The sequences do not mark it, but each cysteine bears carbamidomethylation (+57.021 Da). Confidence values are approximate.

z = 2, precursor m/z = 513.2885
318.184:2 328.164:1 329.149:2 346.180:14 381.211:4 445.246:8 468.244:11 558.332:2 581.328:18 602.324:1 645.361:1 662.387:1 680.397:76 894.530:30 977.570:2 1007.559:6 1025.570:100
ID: MK(+86.04)VISSFK (prob. 90%)
Theoretical neutral mass: 1024.5627 Da; Intensity explained: 97%; From protein: Heat shock 70 kDa protein 4 (Hspa4, Q61316); Position in protein: 711-718; Order not shown by the fragments: S6-K8
Ions assigned: 318.184 a_2 | 328.164 b_2-H2O | 329.149 b_2-NH3 | 346.180 b_2 | 381.211 y_3 | 445.246 b_3 | 468.244 y_4 | 558.332 b_4 | 581.328 y_5 | 645.361 b_5 | 662.387 y_6-H2O | 680.397 y_6 | 894.530 y_7 | 1025.570 precursor

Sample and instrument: The sample is from Mus musculus. Recorded for this sample: material: kidney. The digest was prepared with trypsin. The instrument used was timsTOF Pro. The software merged each recognised isotope cluster into one peak at charge 1.